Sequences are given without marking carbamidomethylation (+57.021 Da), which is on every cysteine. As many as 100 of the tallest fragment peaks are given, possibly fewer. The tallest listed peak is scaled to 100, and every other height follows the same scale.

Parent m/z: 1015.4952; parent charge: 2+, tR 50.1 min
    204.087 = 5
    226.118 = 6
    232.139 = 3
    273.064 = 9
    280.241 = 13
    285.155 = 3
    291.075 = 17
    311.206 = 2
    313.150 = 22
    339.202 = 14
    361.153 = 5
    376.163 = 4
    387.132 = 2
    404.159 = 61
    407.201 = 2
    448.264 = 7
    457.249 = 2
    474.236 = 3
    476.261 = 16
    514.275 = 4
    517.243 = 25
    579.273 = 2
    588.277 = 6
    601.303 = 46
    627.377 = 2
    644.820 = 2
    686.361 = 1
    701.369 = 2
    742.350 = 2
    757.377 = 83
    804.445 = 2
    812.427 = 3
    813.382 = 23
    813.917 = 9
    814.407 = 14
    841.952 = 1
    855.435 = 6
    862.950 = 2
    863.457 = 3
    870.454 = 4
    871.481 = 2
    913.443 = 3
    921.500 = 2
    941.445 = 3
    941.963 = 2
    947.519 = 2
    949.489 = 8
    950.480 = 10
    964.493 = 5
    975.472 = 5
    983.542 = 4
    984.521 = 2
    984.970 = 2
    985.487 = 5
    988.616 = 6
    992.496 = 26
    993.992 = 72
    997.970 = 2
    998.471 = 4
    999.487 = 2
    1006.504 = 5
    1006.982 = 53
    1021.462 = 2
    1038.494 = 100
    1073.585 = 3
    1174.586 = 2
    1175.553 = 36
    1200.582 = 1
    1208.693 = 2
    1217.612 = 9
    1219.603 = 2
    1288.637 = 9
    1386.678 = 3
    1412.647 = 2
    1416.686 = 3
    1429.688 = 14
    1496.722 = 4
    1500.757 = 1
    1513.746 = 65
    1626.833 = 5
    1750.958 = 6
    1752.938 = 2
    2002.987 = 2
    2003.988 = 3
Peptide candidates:
1. [+43.0058]-SCLLPQLHPQPDSGPQGR (99%)
Protein match: Geranylgeranyl transferase type-2 subunit alpha (RABGGTA, Q92696); Location: 185-202; Organism: Homo sapiens; Residues the ladder does not order: P11-D12, P15-Q16, G17-R18
Labelled peaks:
mz,ion
226.118,internal PQ
232.139,y2+
273.064,b2-H2O+
291.075,b2+
339.202,internal LPQ
376.163,a3+
404.159,b3+
457.249,y4+
476.261,internal PQLH
514.275,y5+
517.243,b4+
579.273,y11-H2O++
588.277,y11++
601.303,y6+
644.820,y12++
701.369,internal PQLHPQ
742.350,b6+
757.377,y14++
813.382,y8+
813.917,y15++
855.435,b7+
870.454,y16++
941.445,y9+
941.963,y17-NH3++
950.480,y17++
975.472,b8-NH3+
992.496,b8+
1006.982,prec-NH3++
1021.462,y10-NH3+
1038.494,y10+
1175.553,y11+
1200.582,b10-NH3+
1217.612,b10+
1288.637,y12+
1412.647,b12-NH3+
1416.686,y13+
1429.688,b12+
1496.722,y14-NH3+
1513.746,y14+
1626.833,y15+

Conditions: The sample was sourced from Homo sapiens. Digest: trypsin. MS2 fragmentation method: HCD.